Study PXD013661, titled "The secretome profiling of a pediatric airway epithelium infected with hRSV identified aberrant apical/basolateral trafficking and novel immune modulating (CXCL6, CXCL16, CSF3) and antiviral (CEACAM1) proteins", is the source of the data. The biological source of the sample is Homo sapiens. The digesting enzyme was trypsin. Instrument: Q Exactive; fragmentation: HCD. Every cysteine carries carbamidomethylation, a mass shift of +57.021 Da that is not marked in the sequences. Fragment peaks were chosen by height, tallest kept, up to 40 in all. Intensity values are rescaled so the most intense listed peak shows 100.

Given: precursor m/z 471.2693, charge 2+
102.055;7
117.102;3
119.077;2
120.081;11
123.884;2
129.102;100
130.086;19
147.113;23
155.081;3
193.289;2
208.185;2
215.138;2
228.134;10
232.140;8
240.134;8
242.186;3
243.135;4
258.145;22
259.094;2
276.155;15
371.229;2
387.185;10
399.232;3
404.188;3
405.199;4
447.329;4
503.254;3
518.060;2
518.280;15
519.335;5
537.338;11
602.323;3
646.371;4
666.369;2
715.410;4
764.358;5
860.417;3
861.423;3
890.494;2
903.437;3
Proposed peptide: [-17.0265]-QKLAELEK (0.55); else [-17.0265]-QKLALEEK (0.40)
Annotation for the first candidate: 102.06 immonium E | 129.10 y1-H2O | 130.09 y1-NH3 | 147.11 y1 | 240.13 b2 | 258.15 y2-H2O | 276.16 y2 | 371.23 y3-H2O | 518.28 y4
Another precursor seems to contribute: VQLVVGDGR (2+, m/z 471.77): 228.13 b2 | 232.14 y2 | 404.19 y4 | 503.25 y5 | 602.32 y6 | 715.41 y7